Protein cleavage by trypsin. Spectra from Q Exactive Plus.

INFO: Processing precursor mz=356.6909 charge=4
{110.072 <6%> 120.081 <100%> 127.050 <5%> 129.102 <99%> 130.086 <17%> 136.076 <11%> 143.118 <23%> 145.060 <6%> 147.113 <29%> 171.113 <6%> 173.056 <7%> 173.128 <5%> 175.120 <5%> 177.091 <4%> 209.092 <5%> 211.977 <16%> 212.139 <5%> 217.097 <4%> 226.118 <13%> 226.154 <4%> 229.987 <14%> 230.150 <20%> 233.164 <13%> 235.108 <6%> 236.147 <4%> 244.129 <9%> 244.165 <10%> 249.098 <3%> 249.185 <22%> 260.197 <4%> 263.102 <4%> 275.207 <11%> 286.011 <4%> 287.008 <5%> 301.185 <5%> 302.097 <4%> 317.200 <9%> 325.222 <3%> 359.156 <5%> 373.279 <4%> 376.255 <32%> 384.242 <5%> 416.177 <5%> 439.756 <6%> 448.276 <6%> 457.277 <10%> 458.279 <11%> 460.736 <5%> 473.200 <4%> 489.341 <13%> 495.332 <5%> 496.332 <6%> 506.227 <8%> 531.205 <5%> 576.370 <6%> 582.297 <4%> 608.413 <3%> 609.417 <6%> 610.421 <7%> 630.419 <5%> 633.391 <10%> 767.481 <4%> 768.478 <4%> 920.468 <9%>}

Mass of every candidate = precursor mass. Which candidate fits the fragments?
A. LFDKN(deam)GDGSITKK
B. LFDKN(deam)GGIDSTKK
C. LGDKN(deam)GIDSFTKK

LFDKN(deam)GDGSITKK, listed as A. How many b and y ions does each candidate match? 10 for A, 6 for B and 4 for C.

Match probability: 95%
Peak assignments: 120.081: imm F, 129.102: y1-18, 130.086: y1-17, 147.113: y1, 233.164: a2, 244.129: b4-17(2+), 275.207: y2, 317.200: y6(2+), 359.156: int. DKN(deam), 376.255: y3, 416.177: b8-17(2+), 460.736: y9(2+), 489.341: y4, 506.227: int. FDKN(deam), 576.370: y5, 582.297: y11(2+), 633.391: y6, 920.468: y9